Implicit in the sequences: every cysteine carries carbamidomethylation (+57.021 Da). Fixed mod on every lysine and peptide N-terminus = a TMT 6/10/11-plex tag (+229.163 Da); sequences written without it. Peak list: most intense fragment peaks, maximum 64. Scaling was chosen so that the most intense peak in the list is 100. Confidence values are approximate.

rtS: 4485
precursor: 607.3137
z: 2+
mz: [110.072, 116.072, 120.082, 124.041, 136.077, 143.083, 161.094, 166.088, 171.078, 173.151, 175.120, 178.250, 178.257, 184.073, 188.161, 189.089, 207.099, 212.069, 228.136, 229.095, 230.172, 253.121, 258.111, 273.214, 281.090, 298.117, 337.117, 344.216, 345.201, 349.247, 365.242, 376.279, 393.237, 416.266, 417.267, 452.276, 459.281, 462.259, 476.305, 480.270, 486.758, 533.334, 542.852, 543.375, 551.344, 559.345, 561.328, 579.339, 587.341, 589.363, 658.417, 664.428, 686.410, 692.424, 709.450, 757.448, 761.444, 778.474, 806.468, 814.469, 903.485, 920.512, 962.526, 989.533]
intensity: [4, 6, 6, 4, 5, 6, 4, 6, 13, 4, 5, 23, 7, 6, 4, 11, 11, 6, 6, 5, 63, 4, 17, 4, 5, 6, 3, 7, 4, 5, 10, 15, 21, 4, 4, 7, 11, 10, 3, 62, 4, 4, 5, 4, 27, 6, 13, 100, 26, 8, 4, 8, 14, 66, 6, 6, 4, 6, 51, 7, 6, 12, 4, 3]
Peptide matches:
* TGAQVAGM(+15.99)SF - 90%
Molecular formula: C49[13C]4H85N12[15N]O17S | Explained intensity: 19% | Bonds covered: 7 of 9 | Protein match: Adenine phosphoribosyltransferase (apt, B8FQU0) | Position in protein: 137-146 | Measured neutral mass: 1212.613 Da | Cleavage: one end was not made by the enzyme | Order not fixed by the main ion series: T1-A3
Fragment ions: 230.172 cleaved tag, 587.341 b4, 686.410 b5, 459.281 b3, 814.469 b7, 559.345 a4, 757.448 b6, 166.088 y1, 120.082 imm F, 253.121 y2, 658.417 a5

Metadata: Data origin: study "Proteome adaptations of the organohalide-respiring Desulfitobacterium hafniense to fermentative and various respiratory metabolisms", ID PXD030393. The sample was sourced from Desulfitobacterium hafniense DCB-2. Sample details: strain: DCB-2; material: cells; extract: OFF-Gel peptide fraction; fraction: 06. Peptides were produced with trypsin as the protease. Acquisition details: instrument Orbitrap Fusion Lumos, fragmentation HCD.